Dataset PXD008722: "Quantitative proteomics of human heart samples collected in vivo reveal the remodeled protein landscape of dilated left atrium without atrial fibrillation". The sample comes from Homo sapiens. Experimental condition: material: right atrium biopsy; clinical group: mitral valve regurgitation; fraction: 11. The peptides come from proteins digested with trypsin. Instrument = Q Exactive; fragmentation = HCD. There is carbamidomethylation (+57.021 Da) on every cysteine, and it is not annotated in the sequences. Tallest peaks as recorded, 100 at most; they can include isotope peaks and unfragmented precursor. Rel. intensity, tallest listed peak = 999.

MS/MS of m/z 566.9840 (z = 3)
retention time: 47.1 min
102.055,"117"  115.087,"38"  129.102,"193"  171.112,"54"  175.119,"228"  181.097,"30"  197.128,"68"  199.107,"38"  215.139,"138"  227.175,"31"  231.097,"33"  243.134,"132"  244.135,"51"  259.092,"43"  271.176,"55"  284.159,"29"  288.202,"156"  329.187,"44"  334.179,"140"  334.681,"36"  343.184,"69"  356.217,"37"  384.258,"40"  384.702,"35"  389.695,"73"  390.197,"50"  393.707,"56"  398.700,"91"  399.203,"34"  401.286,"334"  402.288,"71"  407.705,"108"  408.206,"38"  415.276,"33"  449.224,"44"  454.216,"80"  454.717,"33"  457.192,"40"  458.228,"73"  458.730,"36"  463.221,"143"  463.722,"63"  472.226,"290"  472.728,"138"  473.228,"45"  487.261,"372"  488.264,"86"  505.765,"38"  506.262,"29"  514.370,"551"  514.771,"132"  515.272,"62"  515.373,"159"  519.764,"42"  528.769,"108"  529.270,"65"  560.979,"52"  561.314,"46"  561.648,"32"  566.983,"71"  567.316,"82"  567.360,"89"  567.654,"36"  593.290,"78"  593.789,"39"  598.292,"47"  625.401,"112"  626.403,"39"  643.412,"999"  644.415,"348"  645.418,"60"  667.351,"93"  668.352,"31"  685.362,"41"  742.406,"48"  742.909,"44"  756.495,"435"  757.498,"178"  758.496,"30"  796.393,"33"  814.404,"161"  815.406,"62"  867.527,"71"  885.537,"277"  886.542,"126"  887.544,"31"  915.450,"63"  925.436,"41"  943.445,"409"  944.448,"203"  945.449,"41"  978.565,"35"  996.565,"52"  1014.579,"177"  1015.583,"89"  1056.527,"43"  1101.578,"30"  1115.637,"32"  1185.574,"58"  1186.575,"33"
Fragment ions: 175.119 y1+ | 288.202 y2+ | 401.286 y3+ | 514.370 y4+ | 643.412 y5+ | 756.495 y6+ | 885.537 y7+ | 1014.579 y8+ | 1115.637 y9+ | 742.406 y12++ | 487.261 b4+ | 685.362 b6+ | 343.184 b6++ | 814.404 b7+ | 407.705 b7++ | 943.445 b8+ | 472.226 b8++ | 1056.527 b9+ | 528.769 b9++ | 1185.574 b10+ | 593.290 b10++ | 271.176 y2-NH3+ | 384.258 y3-NH3+ | 625.401 y5-H2O+ | 867.527 y7-H2O+ | 996.565 y8-H2O+ | 199.107 b2-NH3+ | 667.351 b6-H2O+ | 334.179 b6-H2O++ | 796.393 b7-H2O+ | 398.700 b7-H2O++ | 925.436 b8-H2O+ | 463.221 b8-H2O++ | 519.764 b9-H2O++ | 915.450 a8+ | 560.979 precursor-H2O+++ | 566.983 precursor+++ | 215.139 internal EI-CO | 227.175 internal IL | 231.097 internal TE | 243.134 internal EI | 259.092 internal EE | 356.217 internal IEI | 457.192 internal PTEE | 102.055 E immonium | 244.135 internal EI M+1 | 334.681 b6-H2O++ M+1 | 399.203 b7-H2O++ M+1 | 402.288 y3+ M+1 | 408.206 b7++ M+1 | 463.722 b8-H2O++ M+1 | 472.728 b8++ M+1 | 473.228 b8++ M+2 | 488.264 b4+ M+1 | 515.373 y4+ M+1 | 529.270 b9++ M+1 | 561.314 precursor-H2O+++ M+1 | 561.648 precursor-H2O+++ M+2 | 567.316 precursor+++ M+1 | 567.654 precursor+++ M+2 | 593.789 b10++ M+1 | 626.403 y5-H2O+ M+1 | 644.415 y5+ M+1 | 645.418 y5+ M+2 | 668.352 b6-H2O+ M+1 | 742.909 y12++ M+1 | 757.498 y6+ M+1 | 758.496 y6+ M+2 | 815.406 b7+ M+1 | 886.542 y7+ M+1 | 887.544 y7+ M+2 | 944.448 b8+ M+1 | 945.449 b8+ M+2 | 1015.583 y8+ M+1 | 1186.575 b10+ M+1
Interpretation: SKRDPTEEIEILLR
Match confidence: 0.99
Modifications: none
Monoisotopic mass: 1697.9312 Da
Mass error: -0.6 ppm
Bonds covered: 11 of 13
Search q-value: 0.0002
Organism: Homo sapiens
Order taken from the database: S1-K2, R3-D4